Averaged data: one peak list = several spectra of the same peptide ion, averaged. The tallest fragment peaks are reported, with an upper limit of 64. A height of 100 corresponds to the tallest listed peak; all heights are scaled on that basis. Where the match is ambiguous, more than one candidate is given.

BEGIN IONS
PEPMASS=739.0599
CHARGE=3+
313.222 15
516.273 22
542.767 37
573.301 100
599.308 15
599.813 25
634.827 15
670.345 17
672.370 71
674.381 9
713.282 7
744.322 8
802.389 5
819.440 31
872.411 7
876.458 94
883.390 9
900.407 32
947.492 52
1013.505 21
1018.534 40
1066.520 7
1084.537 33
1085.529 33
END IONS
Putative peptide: GLGLDANGMAIALAAGFVGQAAAR
Confidence: probable
Cleavages seen: 10 of 23
Order not fixed by the main ion series: G1-A10, Q20-R24
Matched peaks: 573.301 [y6]; 876.458 [y9]; 672.370 [y7]; 947.492 [y10]; 1018.534 [y11]; 1085.529 [b12 13C]; 1084.537 [b12]; 900.407 [b10]; 819.440 [y8]; 516.273 [y5]; 1013.505 [b11]; 883.390 [b10-17]; 1066.520 [b12-18]; 872.411 [a10]; 802.389 [y8-17]

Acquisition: Sample: Zea mays. For these spectra the fragmentation method was CID.